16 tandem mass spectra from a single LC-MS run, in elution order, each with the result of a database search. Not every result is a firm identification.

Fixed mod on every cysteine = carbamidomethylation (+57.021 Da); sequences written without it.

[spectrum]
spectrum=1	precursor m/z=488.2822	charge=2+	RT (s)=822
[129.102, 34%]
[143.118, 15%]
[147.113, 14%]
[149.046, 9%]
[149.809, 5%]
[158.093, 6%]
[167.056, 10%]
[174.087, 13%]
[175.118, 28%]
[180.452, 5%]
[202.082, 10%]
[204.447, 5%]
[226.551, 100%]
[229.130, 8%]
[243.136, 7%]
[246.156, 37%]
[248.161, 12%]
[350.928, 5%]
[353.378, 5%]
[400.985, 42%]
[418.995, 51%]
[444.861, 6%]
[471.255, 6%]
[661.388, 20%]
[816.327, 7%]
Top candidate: unknown
Precursor neutral mass: 974.550 Da

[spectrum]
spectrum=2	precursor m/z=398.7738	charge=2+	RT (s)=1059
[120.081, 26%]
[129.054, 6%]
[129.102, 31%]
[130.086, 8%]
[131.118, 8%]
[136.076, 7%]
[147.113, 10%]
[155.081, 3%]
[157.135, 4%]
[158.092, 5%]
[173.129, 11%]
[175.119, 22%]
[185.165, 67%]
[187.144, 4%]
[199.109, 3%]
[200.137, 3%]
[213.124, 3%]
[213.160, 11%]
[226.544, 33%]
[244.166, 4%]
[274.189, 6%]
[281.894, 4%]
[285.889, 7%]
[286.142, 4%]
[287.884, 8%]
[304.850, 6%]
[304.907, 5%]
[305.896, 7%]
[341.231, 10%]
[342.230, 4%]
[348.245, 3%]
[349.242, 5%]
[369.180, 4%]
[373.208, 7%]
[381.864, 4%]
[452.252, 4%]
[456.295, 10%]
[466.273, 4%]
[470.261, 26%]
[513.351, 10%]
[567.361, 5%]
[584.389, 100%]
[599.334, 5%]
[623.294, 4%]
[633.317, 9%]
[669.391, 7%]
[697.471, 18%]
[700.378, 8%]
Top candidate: VIALRPK (75%)
Precursor neutral mass: 795.533 Da
Marked peaks: 129.102 (y1-H2O) | 130.086 (y1-NH3) | 147.113 (y1) | 185.165 (a2) | 213.160 (b2) | 244.166 (y2) | 341.231 (internal ALR) | 349.242 (y6²⁺) | 513.351 (y4) | 567.361 (y5-NH3) | 584.389 (y5) | 697.471 (y6)

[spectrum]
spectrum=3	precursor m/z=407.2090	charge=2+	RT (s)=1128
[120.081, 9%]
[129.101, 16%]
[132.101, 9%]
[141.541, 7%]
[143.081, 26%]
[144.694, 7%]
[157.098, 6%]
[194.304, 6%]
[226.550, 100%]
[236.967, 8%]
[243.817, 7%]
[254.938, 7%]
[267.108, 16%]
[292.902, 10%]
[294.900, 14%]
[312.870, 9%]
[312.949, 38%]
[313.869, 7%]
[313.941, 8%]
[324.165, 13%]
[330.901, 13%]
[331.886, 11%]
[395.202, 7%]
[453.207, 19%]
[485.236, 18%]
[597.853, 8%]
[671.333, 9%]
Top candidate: unidentified
Precursor neutral mass: 812.403 Da

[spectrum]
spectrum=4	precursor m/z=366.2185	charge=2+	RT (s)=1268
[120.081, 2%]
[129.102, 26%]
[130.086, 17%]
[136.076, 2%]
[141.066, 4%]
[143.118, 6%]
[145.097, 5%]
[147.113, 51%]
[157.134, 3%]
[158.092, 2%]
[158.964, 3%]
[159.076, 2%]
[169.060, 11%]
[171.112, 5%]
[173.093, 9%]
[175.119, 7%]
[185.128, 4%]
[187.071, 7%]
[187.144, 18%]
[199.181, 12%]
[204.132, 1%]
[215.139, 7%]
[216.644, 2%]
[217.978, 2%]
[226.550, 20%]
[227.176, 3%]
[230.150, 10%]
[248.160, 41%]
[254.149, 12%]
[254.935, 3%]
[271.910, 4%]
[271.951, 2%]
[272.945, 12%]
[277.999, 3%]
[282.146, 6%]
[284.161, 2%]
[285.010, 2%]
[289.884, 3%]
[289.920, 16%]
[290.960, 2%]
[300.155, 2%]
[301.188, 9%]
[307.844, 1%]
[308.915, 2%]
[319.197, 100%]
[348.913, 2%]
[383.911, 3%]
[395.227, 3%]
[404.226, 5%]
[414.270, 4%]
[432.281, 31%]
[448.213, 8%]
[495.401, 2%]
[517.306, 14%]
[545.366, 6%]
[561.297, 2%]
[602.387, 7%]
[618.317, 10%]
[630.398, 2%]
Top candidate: EGLIATK (95%)
Modifications: none
Molecular formula: C32H58N8O11
Error: -0.1 ppm
Precursor neutral mass: 730.422 Da
Residues the ladder does not order: none
Marked peaks: 129.102 (y1-H2O) | 130.086 (y1-NH3) | 143.118 (internal GL-CO) | 145.097 (internal AT-CO) | 147.113 (y1) | 157.134 (internal IA-CO) | 159.076 (a2) | 169.060 (b2-H2O) | 171.112 (internal GL) | 173.093 (internal AT) | 185.128 (internal IA) | 187.071 (b2) | 199.181 (internal LI-CO) | 216.644 (y4²⁺) | 227.176 (internal LI) | 230.150 (y2-H2O) | 248.160 (y2) | 282.146 (b3-H2O) | 300.155 (b3) | 301.188 (y3-H2O) | 319.197 (y3) | 395.227 (b4-H2O) | 414.270 (y4-H2O) | 432.281 (y4) | 545.366 (y5) | 602.387 (y6)

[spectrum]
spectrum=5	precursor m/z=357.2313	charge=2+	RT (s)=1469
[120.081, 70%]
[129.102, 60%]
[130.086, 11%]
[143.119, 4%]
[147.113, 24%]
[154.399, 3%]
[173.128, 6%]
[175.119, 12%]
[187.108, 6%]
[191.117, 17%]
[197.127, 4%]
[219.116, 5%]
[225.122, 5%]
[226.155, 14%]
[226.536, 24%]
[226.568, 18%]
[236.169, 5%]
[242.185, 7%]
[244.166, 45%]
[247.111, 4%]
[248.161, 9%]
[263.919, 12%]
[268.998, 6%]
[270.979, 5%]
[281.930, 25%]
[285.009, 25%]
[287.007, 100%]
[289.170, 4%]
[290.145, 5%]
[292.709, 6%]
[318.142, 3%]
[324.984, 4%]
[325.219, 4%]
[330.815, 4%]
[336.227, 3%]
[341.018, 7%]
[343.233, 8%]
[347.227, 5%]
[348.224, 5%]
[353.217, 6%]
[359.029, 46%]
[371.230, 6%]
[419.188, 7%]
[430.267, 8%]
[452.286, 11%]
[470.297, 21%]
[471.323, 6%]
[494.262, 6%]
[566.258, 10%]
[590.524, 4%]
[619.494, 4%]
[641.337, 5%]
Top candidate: VSALVPK (45%)
Precursor neutral mass: 712.448 Da
Marked peaks: 129.102 (y1-H2O) | 130.086 (y1-NH3) | 147.113 (y1) | 187.108 (b2) | 226.155 (y2-H2O) | 244.166 (y2) | 343.233 (y3) | 348.224 (precursor-H2O²⁺) | 353.217 (b4-H2O) | 371.230 (b4) | 452.286 (b5-H2O) | 470.297 (b5)

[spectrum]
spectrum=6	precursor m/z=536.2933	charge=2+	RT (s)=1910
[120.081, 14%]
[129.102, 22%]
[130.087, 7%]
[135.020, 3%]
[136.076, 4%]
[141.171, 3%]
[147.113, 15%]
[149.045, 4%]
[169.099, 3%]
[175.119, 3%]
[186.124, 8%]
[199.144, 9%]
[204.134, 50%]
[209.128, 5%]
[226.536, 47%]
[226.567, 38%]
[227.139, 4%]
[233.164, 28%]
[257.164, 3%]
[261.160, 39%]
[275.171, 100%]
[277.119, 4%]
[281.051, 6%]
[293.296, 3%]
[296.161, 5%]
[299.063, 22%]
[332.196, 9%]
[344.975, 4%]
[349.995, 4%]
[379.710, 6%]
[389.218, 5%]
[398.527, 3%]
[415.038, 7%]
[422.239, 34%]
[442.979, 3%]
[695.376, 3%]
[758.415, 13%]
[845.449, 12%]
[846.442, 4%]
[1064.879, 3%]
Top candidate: unknown
Precursor neutral mass: 1070.572 Da

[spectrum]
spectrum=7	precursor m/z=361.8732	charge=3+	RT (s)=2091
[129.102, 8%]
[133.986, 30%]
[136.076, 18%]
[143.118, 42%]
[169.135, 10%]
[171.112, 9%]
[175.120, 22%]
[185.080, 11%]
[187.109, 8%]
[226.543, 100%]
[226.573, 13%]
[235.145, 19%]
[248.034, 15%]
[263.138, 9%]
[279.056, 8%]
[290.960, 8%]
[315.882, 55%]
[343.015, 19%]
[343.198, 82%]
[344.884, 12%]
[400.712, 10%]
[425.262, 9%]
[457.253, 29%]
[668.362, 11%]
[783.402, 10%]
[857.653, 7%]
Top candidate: AVIDARPWR (90%)
Modifications: none
Molecular formula: C49H78N16O12
Error: -0.7 ppm
Precursor neutral mass: 1082.598 Da
Residues the ladder does not order: A1-V2, A5-W8
Marked peaks: 143.118 (a2) | 171.112 (b2) | 175.120 (y1) | 343.198 (y5²⁺) | 400.712 (y6²⁺) | 457.253 (y7²⁺) | 668.362 (y5-NH3)

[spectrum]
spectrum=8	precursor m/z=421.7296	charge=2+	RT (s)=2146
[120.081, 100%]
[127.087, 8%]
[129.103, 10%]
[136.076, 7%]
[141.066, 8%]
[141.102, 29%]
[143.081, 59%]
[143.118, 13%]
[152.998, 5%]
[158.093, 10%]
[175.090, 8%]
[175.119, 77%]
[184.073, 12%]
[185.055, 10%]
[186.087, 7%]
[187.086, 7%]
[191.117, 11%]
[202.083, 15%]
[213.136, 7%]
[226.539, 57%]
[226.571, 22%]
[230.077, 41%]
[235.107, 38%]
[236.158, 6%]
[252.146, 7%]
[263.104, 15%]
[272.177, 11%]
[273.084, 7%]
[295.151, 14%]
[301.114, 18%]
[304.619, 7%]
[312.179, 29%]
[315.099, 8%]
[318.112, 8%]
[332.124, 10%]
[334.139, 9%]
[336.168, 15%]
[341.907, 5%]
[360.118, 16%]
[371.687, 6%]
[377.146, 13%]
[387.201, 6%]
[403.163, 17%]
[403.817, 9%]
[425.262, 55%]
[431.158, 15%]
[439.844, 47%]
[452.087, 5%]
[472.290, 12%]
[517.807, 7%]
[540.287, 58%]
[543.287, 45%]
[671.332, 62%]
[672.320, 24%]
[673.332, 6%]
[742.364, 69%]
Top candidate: unassigned
Precursor neutral mass: 841.445 Da

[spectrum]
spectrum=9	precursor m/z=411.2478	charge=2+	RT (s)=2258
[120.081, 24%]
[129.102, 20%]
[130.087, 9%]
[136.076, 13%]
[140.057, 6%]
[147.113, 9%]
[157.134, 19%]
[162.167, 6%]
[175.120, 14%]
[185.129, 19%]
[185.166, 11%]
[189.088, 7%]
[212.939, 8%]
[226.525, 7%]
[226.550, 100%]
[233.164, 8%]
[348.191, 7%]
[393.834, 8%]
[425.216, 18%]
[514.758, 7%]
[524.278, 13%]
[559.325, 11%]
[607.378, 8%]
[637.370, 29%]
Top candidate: ALLVYSR (65%)
Precursor neutral mass: 820.481 Da
Marked peaks: 136.076 (immonium Y) | 157.134 (a2) | 175.120 (y1) | 185.129 (b2) | 425.216 (y3) | 637.370 (y5)

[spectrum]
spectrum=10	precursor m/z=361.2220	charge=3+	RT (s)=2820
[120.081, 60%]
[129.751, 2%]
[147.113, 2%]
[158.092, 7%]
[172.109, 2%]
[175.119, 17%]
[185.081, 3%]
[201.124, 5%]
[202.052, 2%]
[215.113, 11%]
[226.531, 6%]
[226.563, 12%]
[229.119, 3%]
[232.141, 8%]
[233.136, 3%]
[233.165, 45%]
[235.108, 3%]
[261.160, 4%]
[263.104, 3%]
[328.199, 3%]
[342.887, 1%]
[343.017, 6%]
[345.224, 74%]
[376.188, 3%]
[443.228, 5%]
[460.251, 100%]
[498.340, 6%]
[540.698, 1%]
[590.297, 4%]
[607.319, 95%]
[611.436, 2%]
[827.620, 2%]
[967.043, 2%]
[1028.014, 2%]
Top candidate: unidentified
Precursor neutral mass: 1080.644 Da

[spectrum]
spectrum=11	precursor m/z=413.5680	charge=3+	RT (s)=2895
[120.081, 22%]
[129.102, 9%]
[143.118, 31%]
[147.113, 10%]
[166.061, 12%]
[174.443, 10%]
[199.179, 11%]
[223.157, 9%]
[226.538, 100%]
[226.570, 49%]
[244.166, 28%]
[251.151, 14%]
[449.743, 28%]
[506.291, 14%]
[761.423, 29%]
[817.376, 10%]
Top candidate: GGIIHFEIQPK (95%)
Modifications: none
Molecular formula: C58H91N15O15
Error: +0.2 ppm
Precursor neutral mass: 1237.682 Da
Residues the ladder does not order: G1-I3, F6-Q9
Marked peaks: 120.081 (immonium F) | 129.102 (y1-H2O) | 147.113 (y1) | 244.166 (y2) | 449.743 (y7²⁺) | 506.291 (y8²⁺) | 761.423 (y6)

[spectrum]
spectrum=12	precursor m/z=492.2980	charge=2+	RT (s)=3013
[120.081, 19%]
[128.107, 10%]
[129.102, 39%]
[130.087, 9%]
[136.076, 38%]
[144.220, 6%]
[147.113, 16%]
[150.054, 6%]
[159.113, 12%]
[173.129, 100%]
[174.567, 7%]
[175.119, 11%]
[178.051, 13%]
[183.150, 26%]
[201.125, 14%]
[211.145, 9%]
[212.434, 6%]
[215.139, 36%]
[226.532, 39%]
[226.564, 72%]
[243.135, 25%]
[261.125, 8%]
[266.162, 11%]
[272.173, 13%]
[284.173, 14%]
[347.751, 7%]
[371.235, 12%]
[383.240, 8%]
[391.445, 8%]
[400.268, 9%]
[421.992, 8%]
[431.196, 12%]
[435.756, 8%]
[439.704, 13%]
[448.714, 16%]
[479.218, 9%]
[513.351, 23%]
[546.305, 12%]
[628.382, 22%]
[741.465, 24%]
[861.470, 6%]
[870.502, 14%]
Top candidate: IEKEVPLR (35%)
Precursor neutral mass: 982.581 Da
Marked peaks: 175.119 (y1) | 215.139 (a2) | 243.135 (b2) | 371.235 (b3) | 435.756 (y7²⁺) | 741.465 (y6) | 870.502 (y7)

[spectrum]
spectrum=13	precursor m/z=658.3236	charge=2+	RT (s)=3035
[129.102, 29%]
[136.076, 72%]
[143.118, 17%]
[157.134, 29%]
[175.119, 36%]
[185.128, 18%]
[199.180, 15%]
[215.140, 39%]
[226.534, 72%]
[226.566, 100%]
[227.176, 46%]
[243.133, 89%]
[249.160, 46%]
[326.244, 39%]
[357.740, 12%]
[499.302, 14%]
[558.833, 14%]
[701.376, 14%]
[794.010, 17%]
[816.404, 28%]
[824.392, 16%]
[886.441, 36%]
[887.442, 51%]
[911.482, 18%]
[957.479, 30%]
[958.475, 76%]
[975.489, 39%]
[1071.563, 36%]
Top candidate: no peptide assigned
Precursor neutral mass: 1314.633 Da

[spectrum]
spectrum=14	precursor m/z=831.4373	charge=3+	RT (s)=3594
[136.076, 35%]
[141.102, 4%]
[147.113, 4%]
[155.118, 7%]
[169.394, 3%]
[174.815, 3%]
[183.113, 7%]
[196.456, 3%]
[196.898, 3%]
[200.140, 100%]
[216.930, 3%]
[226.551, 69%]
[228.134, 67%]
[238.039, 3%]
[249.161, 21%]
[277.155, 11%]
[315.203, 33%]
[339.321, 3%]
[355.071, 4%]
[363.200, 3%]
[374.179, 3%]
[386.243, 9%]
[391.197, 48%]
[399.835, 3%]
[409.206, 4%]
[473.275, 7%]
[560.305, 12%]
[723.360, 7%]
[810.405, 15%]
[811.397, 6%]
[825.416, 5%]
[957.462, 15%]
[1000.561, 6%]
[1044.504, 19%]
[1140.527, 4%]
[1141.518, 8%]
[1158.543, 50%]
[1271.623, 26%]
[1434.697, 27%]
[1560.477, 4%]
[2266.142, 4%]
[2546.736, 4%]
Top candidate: AAQRSCKWVLRPAASAWSTFAK (30%)
Precursor neutral mass: 2491.290 Da
Marked peaks: 147.113 (y1) | 183.113 (y3²⁺) | 200.140 (y2-H2O) | 277.155 (y5²⁺) | 810.405 (y7)
Probable co-eluting peptide: NIYINSFSYSSAPAK, charge 2, m/z 831.41; its peaks: 228.134 (b2) | 315.203 (y3) | 386.243 (y4) | 391.197 (b3) | 473.275 (y5) | 560.305 (y6) | 957.462 (y9) | 1044.504 (y10) | 1158.543 (y11) | 1271.623 (y12) | 1434.697 (y13)

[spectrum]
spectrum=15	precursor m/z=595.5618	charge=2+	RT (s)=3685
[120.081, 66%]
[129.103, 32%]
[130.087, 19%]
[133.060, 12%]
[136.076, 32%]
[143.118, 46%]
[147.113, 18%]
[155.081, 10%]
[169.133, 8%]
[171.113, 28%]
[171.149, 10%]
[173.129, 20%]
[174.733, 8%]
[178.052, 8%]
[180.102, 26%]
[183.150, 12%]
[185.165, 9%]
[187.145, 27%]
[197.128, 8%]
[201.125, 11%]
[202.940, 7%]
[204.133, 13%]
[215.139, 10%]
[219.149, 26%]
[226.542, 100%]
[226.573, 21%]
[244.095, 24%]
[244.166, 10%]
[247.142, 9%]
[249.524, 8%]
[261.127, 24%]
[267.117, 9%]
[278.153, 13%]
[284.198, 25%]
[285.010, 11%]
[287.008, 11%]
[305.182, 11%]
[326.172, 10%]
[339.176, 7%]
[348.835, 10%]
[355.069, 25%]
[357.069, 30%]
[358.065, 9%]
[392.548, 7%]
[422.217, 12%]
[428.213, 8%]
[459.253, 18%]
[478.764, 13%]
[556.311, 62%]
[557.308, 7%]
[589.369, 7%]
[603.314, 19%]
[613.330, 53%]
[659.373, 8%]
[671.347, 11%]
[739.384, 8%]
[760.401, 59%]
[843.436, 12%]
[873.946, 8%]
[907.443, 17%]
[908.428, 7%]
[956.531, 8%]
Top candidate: unassigned
Precursor neutral mass: 1189.109 Da

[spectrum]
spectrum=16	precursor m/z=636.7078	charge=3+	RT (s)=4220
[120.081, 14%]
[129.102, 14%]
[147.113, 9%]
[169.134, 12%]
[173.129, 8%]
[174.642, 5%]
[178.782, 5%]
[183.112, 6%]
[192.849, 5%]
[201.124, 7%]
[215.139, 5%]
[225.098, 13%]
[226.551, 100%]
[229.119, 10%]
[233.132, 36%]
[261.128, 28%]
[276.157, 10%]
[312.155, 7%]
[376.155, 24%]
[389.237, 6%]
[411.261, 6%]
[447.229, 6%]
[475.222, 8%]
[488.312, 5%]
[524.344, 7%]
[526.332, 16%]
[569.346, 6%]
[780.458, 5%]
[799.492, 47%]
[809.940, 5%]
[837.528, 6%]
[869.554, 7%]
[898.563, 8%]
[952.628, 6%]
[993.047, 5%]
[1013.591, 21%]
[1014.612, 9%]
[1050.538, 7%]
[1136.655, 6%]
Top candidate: unknown
Precursor neutral mass: 1907.102 Da

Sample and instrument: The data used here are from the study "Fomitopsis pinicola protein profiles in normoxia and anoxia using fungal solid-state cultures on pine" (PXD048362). The sample material stems from Fomitopsis pinicola. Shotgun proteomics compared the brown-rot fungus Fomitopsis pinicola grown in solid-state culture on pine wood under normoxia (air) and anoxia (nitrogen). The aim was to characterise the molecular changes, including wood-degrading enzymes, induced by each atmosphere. Digestion protease: trypsin. Instrument for these spectra: Orbitrap Exploris 480.